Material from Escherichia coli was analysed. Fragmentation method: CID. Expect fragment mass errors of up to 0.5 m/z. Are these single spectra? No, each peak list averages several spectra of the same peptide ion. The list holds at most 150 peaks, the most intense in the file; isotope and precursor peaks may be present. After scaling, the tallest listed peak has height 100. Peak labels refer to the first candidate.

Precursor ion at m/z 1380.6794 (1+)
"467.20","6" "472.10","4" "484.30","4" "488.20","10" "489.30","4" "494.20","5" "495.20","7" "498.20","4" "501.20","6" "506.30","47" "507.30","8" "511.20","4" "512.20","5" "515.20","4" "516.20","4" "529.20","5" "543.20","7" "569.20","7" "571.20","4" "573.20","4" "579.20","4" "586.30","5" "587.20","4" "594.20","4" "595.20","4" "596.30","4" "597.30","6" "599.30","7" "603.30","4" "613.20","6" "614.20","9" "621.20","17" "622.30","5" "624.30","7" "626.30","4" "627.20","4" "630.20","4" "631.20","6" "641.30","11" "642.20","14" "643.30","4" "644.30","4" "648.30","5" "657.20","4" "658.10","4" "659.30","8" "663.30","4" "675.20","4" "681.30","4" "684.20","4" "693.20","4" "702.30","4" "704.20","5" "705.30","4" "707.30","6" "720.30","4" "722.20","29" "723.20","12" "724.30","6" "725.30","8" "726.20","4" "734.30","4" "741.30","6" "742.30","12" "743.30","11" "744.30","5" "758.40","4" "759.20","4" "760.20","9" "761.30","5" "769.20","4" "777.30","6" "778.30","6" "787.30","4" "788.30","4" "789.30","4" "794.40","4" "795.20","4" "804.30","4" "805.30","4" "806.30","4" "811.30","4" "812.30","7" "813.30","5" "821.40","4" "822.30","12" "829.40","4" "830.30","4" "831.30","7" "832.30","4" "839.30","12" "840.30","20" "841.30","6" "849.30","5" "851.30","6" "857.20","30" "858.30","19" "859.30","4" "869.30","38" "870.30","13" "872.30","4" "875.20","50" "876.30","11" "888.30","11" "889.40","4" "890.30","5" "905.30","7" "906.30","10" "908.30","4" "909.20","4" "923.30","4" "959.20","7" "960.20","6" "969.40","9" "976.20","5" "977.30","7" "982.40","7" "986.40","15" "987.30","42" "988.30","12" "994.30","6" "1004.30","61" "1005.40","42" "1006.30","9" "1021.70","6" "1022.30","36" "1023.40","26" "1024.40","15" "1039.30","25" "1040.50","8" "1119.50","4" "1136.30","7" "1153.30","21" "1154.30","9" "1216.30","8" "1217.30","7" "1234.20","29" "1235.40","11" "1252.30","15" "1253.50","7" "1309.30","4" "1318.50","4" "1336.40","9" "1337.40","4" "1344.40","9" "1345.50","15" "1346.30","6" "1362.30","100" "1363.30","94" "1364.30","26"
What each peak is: 506.30 y4, 621.20 y5 +D, 722.20 y6 +T, 869.30 y7 +F, 1039.30 y9 +GL, 1153.30 y10 +N, 1252.30 y11 +V, 760.20 b8, 875.20 b9 +D, 1022.30 b10 +F, 641.30 b7-H2O, 742.30 b8-H2O, 857.20 b9-H2O, 1004.30 b10-H2O, 1216.30 b12-H2O, 1362.30 p-H2O, 507.30 y4 iso1, 622.30 y5 iso1, 723.20 y6 iso1, 761.30 b8 iso1, 858.30 b9-H2O iso1, 870.30 y7 iso1, 876.30 b9 iso1, 1005.40 b10-H2O iso1, 1023.40 b10 iso1, 1040.50 y9 iso1, 1154.30 y10 iso1, 1217.30 b12-H2O iso1, 1253.50 y11 iso1
Candidates:
#1 AGVNGLFTDFPDK (very high)
Modified residues: none | Molecular formula: C63H93N15O20 | Cleavages seen: 8 of 12 | Source protein: Glycerophosphodiester phosphodiesterase, periplasmic (glpQ, P09394) | Location: 338-350 | Species: Escherichia coli